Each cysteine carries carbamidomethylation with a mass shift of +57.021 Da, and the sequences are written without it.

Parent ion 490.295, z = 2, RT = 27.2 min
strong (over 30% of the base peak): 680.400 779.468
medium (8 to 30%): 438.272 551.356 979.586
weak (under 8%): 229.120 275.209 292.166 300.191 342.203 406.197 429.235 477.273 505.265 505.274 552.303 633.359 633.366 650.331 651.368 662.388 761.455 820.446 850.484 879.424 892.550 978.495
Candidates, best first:
#1 SIVEIYKK - near certain
Elemental formula: C46H78N10O13 | Explained intensity: 92% | Backbone bonds with an ion: 6 of 7 | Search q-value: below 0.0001 | Species: Chryseobacterium nematophagum
Explained peaks: 229.120 = internal VE; 275.209 = y2; 292.166 = internal YK; 300.191 = b3; 342.203 = internal IVE; 406.197 = internal EIY; 429.235 = b4; 438.272 = y3; 505.265 = internal VEIY; 551.356 = y4; 662.388 = y5-H2O; 680.400 = y5; 761.455 = y6-H2O; 779.468 = y6; 892.550 = y7; 979.586 = prec

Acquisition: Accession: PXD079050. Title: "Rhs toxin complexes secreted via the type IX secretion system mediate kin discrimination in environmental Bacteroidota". The sample was taken from Chryseobacterium nematophagum. Conditions of this sample: material: culture supernatant (secreted proteins); genotype: wild type; time: overnight culture; extract: TCA precipitation. For digestion, trypsin was used. Measurements were performed with timsTOF HT as the instrument.